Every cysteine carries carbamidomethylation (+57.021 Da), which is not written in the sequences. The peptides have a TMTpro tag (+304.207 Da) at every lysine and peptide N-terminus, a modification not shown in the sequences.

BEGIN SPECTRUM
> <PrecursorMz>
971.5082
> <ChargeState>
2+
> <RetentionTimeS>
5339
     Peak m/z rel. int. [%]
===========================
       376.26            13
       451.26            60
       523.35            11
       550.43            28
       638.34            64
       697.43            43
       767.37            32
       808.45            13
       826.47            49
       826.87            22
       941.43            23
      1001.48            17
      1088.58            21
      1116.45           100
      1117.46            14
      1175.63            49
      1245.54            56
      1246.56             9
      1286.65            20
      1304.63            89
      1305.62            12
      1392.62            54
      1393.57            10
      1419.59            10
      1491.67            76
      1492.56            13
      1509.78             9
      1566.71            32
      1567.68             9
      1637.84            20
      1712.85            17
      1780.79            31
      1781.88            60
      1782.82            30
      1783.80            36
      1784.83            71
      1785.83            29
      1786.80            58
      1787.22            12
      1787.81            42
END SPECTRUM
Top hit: AFDESFDEFVK, confident
Modified residues: only the fixed ones
Formula: C78[13C]14H134N14[15N]4O27
Calculated monoisotopic mass: 1941.0017 Da
Mass error: +0.1 ppm
Bond coverage: 10 of 10
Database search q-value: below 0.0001
From protein: ESAT-6-like protein (KY5_4649, A0A291QDU2)
Position in protein: 53-63
Organism: Streptomyces formicae
Residues whose order the peaks leave open: none
Marked peaks:
1116.45: b7
1304.63: y8
1491.67: b10
638.34: b3
451.26: y1
1245.54: b8
1392.62: b9
826.47: y4
1175.63: y7
697.43: y3
1566.71: y10
767.37: b4
550.43: y2
941.43: y5
1088.58: y6
1286.65: y8-H2O
1001.48: b6
1117.46: b7 iso1
808.45: y4-H2O
376.26: b1
1492.56: b10 iso1
1305.62: y8 iso1
523.35: b2
1419.59: y9
1393.57: b9 iso1
1246.56: b8 iso1
1567.68: y10 iso1

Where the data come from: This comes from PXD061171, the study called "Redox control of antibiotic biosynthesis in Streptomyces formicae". The sample derives from Streptomyces formicae. Conditions of this sample: material: whole-cell biomass; medium: SFM agar; time: 5 days growth. The protease used was trypsin. MS instrument: Orbitrap Eclipse | fragmentation: CID. MS2 resolution: low (0.5 m/z tolerance).